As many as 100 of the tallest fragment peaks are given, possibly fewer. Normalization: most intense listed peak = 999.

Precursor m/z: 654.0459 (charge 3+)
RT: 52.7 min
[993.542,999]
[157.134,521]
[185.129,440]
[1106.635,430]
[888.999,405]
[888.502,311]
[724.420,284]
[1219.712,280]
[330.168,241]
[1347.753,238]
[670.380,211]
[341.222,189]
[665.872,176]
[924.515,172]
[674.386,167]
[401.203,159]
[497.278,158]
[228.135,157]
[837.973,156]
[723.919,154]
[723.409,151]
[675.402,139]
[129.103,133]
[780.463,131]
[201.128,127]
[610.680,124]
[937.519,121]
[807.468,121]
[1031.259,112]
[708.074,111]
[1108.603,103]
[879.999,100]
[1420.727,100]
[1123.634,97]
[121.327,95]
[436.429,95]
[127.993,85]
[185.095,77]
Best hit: LATDIVQLIGEYVRLEK, probability 0.99
PTMs: none
Monoisotopic mass: 1959.1041 Da
Precursor error: +6.0 ppm
Explained intensity: 74%
Cleavages seen: 9 of 16
From protein: DNA primase (dnaG, A0A1M6A5H1)
Precursor neutral mass: 1959.116 Da
Residues whose order the peaks leave open: L1-A2, G10-E11, Y12-K17
What each peak is: 993.54 y(8), 157.13 a(2), 185.13 b(2), 1106.64 y(9), 889.00 y(15)++ iso1, 888.50 y(15)++, 1219.71 y(10), 330.17 int(TDI), 1347.75 y(11), 341.22 int(IVQ), 665.87 y(11)-NH3++, 674.39 y(11)++, 401.20 b(4), 497.28 y(8)++, 228.14 int(VQ), 837.97 y(14)++, 723.92 y(12)++, 723.41 b(7)-H2O, 129.10 y(1)-H2O, 780.46 y(13)++, 807.47 y(6), 880.00 y(15)-NH3++

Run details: The sample under study is from Desulfofundulus sp. TPOSR. The sample: strain: TPOSR (DSM 110707); genome: GCF_011393055.1; material: cells; treatment: lactate (20 mM) as electron donor; time: mid-exponential phase. Digestion was done with trypsin. Fragment spectra were generated by HCD and measured on Orbitrap Exploris 480.